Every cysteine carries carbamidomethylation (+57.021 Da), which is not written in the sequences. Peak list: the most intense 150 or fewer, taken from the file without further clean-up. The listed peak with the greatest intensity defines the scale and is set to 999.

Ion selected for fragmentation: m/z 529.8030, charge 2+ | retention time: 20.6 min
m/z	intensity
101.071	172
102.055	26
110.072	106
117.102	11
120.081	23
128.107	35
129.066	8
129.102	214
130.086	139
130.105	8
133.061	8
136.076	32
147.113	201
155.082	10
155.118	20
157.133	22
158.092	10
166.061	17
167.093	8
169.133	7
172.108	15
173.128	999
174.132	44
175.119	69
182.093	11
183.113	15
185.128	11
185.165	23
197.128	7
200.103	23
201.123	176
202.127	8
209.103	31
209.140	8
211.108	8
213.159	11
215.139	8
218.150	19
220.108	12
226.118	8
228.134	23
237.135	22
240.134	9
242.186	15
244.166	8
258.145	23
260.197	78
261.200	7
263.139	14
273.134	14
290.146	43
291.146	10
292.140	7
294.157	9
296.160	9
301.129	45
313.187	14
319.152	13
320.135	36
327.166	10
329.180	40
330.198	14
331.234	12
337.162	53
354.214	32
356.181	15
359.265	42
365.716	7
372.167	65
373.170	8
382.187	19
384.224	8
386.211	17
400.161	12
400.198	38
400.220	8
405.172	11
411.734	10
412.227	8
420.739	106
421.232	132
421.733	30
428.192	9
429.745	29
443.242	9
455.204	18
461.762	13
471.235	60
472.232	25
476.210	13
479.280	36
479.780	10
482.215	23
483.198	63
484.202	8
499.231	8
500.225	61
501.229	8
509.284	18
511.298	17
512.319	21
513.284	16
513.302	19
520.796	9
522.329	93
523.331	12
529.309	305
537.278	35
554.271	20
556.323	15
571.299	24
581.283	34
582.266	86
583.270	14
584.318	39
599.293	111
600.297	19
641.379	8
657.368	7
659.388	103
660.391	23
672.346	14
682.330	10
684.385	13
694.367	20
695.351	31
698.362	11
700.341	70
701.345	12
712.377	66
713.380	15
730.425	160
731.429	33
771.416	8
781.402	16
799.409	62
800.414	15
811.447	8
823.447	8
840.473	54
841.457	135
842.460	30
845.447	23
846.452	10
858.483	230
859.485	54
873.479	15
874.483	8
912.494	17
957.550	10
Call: TVQAHYVLK
Confidence: 0.99
Modifications: none
Monoisotopic mass: 1057.5920 Da
Bond coverage: 8 of 8
Neutral mass: 1057.591 Da
Termini: one end was not made by the enzyme
Order not fixed by the main ion series: none
What each peak is: 147.11 y1; 260.20 y2; 359.27 y3; 522.33 y4; 659.39 y5; 330.20 y5(2+); 730.43 y6; 365.72 y6(2+); 858.48 y7; 429.75 y7(2+); 957.55 y8; 479.28 y8(2+); 201.12 b2; 329.18 b3; 400.22 b4; 537.28 b5; 700.34 b6; 799.41 b7; 912.49 b8; 129.10 y1-H2O; 130.09 y1-NH3; 242.19 y2-H2O; 841.46 y7-NH3; 421.23 y7-NH3(2+); 183.11 b2-H2O; 682.33 b6-H2O; 781.40 b7-H2O; 173.13 a2; 509.28 a5; 672.35 a6; 771.42 a7; 520.80 prec-H2O(2+); 172.11 internal QA-CO; 185.17 internal VL-CO; 200.10 internal QA; 209.10 internal AH; 213.16 internal VL; 228.13 internal VQ; 263.14 internal YV; 273.13 internal HY-CO; 301.13 internal HY; 337.16 internal QAH; 372.17 internal AHY; 400.20 internal HYV; 471.24 internal AHYV; 500.23 internal QAHY; 513.28 internal HYVL; 101.07 immonium Q; 110.07 immonium H; 136.08 immonium Y; 130.11 y1-H2O isotope; 174.13 a2 isotope; 202.13 b2 isotope; 261.20 y2 isotope; 373.17 internal AHY isotope; 421.73 y7-NH3(2+) isotope; 479.78 y8(2+) isotope; 501.23 internal QAHY isotope; 523.33 y4 isotope; 660.39 y5 isotope; 701.35 b6 isotope; 731.43 y6 isotope; 800.41 b7 isotope; 842.46 y7-NH3 isotope; 859.49 y7 isotope

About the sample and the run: The study's record names Homo sapiens and Mycobacterium tuberculosis H37Rv. Conditions of this sample: material: exhaled breath condensate; extract: total protein, trypsin digest. Cleaved with trypsin. Tandem mass spectra were obtained on Q Exactive HF-X.